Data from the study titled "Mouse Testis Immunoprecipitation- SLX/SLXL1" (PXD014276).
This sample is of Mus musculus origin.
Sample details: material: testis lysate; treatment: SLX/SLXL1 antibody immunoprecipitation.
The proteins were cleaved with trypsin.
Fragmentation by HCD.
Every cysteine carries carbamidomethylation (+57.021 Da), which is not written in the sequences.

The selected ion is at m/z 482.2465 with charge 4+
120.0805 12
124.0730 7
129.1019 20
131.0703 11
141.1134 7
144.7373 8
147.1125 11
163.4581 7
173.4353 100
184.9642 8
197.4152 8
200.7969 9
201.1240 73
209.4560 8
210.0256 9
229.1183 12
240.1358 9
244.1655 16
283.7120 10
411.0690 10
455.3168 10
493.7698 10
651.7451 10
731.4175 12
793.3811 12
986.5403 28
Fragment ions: 147.1125 = y1 | 244.1655 = y2 | 986.5403 = y8 | 493.7698 = y8++ | 229.1183 = b2 | 129.1019 = y1-H2O | 201.1240 = a2
Best hit: DLLSSEGTHPWTETKPK 0.90
Formula: C85H132N22O29
Precursor mass error: +2.0 ppm
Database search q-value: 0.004
From protein: Testis-expressed protein 9 (Tex9, Q9D845)
Position in protein: 85-101
Taxon: Mus musculus
Precursor neutral mass: 1924.957 Da
Order not shown by the fragments: D1-L2, L3-H9, P10-K15